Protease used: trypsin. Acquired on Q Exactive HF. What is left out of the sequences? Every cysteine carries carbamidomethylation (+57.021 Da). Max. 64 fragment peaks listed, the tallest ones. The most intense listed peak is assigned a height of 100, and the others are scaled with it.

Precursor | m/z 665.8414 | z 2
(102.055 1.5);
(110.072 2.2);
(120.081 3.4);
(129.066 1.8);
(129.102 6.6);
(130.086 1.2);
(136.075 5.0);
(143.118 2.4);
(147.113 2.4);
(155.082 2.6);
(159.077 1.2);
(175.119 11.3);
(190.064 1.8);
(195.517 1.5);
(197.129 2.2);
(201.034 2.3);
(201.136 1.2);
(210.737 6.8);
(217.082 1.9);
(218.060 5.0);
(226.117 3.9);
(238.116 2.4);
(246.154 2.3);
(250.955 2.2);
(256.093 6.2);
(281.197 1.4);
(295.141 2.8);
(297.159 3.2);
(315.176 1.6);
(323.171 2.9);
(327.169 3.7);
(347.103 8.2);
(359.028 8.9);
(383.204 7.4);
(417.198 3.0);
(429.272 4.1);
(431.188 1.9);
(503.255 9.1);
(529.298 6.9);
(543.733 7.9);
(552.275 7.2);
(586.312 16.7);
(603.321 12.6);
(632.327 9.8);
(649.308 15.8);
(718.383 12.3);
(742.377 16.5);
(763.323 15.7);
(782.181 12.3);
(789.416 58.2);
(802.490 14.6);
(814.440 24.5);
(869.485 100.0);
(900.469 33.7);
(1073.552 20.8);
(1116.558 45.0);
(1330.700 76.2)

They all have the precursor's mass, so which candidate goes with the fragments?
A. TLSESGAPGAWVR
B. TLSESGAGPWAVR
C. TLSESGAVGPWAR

(C)
Matched b and y ions stand at 3 for A, 3 for B and 6 for C.

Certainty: 0.99
Ion assignments: 102.055 is imm. E; 175.119 is y1; 197.129 is b2-H2O; 246.154 is y2; 529.298 is y4; 586.312 is y5; 900.469 is y9; 1116.558 is y11